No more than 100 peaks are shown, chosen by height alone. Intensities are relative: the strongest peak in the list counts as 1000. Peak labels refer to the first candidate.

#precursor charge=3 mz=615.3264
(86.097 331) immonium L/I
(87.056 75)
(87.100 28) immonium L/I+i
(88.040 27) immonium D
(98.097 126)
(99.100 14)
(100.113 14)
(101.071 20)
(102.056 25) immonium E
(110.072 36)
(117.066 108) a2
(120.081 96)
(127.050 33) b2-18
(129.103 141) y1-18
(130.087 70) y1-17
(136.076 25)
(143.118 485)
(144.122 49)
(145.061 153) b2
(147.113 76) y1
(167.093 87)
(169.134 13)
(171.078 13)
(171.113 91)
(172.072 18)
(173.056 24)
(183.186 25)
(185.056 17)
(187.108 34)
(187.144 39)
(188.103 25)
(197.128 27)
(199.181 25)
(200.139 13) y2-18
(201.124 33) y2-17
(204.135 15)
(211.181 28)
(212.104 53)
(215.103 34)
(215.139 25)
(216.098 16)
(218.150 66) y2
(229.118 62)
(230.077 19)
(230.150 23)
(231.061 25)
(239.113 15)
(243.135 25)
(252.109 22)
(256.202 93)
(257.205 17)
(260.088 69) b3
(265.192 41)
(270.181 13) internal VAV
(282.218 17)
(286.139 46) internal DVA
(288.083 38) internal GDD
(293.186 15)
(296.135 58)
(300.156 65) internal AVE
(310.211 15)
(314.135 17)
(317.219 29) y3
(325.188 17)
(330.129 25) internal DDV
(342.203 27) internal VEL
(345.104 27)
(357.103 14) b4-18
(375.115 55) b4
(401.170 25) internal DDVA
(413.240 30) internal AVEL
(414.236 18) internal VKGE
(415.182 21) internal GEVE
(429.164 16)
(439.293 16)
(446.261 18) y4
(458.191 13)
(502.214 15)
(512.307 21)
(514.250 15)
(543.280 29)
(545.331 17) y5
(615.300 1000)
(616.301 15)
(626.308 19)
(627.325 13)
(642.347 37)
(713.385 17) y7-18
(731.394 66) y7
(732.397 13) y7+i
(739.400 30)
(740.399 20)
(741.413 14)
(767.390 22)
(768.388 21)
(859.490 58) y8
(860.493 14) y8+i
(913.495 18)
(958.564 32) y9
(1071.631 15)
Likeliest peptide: SGDDVAVELVKGEVEVAK
Certainty: 0.99
Modified residues: none
Elemental formula: C79H134N20O30
Backbone bonds with an ion: 11 of 17
Order not shown by the fragments: S1-G2, V5-L9, G12-E13

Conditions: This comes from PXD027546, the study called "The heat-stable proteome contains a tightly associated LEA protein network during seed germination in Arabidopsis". The sample material stems from Arabidopsis thaliana. Sample conditions: strain: Col-0; genotype: wild type; extract: heat-stable protein fraction. Digested with trypsin. The mass spectrometer used was Q Exactive HF, with HCD as the fragmentation method.